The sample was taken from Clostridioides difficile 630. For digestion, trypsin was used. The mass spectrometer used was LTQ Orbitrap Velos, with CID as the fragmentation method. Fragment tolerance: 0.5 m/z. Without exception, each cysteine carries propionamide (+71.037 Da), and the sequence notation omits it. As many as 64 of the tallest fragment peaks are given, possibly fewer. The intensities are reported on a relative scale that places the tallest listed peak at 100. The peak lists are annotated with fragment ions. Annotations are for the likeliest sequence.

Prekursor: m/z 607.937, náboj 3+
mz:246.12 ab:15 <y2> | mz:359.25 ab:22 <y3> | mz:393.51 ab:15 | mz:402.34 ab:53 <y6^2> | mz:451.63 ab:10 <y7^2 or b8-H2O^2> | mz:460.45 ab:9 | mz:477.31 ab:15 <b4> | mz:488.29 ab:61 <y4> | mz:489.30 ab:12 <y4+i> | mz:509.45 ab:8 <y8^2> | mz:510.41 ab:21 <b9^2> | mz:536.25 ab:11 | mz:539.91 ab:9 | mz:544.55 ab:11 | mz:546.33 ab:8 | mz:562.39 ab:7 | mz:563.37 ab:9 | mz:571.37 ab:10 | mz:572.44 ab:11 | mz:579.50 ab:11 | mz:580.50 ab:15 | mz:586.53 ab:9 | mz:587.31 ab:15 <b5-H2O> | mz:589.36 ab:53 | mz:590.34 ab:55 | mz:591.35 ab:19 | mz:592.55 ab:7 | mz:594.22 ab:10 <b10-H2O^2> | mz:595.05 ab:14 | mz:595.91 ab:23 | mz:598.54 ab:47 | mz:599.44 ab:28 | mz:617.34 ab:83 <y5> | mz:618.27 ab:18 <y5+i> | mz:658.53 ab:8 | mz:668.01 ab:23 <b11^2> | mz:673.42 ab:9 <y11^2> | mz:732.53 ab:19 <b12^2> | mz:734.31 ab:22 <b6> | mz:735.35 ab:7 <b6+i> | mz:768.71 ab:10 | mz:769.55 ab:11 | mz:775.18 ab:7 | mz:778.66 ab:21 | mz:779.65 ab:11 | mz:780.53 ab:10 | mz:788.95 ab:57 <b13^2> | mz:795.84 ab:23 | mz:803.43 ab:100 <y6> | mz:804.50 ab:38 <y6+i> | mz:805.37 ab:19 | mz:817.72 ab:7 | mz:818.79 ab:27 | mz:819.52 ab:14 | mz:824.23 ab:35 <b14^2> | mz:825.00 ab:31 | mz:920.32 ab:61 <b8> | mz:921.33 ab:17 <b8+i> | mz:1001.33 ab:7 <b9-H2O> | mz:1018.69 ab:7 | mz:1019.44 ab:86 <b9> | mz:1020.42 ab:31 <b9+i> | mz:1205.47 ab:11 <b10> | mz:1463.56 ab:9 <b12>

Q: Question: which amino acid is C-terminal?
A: Arginine, i.e. R.

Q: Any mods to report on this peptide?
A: Negative.

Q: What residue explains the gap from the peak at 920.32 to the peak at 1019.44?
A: Gap 99.12: valine (V), residue mass 99.07.

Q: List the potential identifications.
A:
1) TDMEQEADVWEEIAR, very strong

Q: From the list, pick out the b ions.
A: b4, b6, b8, b9, b10, b11, b12, b13 and b14.

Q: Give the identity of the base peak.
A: The annotation at m/z 803.43 is y6, which stands for the last 6 residues (WEEIAR), charge 1+.

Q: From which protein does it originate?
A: Phenylalanine--tRNA ligase beta subunit (pheT, Q189P6), residues 460 to 474.

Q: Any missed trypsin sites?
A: Count: 0.